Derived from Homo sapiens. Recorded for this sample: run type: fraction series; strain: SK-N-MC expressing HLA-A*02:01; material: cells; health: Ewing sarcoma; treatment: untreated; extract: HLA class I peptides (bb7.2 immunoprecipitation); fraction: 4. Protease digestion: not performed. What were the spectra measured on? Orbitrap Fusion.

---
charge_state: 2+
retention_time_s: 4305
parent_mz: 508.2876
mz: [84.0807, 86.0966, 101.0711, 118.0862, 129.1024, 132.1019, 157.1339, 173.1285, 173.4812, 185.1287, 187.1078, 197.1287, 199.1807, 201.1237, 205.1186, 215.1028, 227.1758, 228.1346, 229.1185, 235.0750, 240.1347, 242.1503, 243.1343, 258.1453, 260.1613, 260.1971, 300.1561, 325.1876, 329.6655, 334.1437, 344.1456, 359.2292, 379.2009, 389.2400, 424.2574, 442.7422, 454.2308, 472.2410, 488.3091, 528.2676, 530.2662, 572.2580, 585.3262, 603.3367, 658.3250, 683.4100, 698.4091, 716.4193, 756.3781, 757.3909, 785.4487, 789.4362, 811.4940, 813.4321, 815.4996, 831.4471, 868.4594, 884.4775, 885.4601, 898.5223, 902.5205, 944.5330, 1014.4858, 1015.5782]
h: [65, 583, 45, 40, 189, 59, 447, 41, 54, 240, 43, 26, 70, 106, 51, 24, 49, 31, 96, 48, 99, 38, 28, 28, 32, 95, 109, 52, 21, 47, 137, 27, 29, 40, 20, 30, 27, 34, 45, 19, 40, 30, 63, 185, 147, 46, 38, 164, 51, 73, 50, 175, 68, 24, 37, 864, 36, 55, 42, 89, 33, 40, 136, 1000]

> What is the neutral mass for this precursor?
1014.561 Da, from (m/z − 1.00728) × 2.

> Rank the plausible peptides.
ALDIDVEKL
Est. probability: 99%
Close rivals: none close

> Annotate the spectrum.
132.1019 is y1, 260.1971 is y2, 389.2400 is y3, 488.3091 is y4, 603.3367 is y5, 716.4193 is y6, 831.4471 is y7, 944.5330 is y8, 185.1287 is b2, 300.1561 is b3, 528.2676 is b5, 756.3781 is b7, 884.4775 is b8, 442.7422 is b8 2+, 585.3262 is y5-H2O, 698.4091 is y6-H2O, 813.4321 is y7-H2O, 157.1339 is a2, 187.1078 is DV-CO internal, 201.1237 is LD-CO internal, 215.1028 is DV internal, 229.1185 is LD internal, 240.1347 is EK-H2O internal, 258.1453 is EK internal, 344.1456 is DID internal, 472.2410 is DVEK internal, 84.0807 is K-NH3 immonium, 86.0966 is L/I immonium